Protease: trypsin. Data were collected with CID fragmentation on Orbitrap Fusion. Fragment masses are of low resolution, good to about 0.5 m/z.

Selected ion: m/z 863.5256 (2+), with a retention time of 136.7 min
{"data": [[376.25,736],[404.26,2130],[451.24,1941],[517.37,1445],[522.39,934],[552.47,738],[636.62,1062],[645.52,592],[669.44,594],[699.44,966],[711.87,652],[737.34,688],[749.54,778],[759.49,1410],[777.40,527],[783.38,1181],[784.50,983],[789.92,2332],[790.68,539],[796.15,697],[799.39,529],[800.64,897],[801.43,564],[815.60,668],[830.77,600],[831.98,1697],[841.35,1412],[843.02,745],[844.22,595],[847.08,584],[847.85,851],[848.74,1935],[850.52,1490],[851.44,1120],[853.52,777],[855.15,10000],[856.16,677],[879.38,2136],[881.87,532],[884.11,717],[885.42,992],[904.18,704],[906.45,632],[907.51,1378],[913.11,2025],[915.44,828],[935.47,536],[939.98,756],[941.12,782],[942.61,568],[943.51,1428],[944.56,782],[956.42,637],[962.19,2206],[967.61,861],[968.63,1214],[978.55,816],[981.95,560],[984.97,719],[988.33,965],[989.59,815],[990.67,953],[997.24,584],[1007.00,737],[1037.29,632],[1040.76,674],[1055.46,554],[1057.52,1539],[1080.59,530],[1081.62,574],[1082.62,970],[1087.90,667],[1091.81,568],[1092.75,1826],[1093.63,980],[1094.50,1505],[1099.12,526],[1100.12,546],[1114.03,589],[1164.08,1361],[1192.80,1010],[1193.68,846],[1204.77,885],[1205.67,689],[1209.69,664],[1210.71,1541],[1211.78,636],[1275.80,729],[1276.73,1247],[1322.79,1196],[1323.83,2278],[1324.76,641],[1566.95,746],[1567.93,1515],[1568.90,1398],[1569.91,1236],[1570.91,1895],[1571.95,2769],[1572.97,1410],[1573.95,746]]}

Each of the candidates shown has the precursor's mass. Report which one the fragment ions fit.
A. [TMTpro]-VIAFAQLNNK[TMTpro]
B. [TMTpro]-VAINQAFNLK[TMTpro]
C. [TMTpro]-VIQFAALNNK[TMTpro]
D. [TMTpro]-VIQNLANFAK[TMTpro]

D = [TMTpro]-VIQNLANFAK[TMTpro]. Match counts for b and y ions: 6 for A, 5 for B, 8 for C and 16 for D.

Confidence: 99%
Peaks accounted for: 376.25 a1, 404.26 b1, 451.24 y1, 517.37 b2, 522.39 y2, 645.52 b3, 669.44 y3, 759.49 b4, 783.38 y4, 943.51 b6, 944.56 b6 13C, 967.61 y6, 1057.52 b7, 1081.62 y7, 1204.77 b8, 1205.67 b8 13C, 1209.69 y8, 1275.80 b9, 1322.79 y9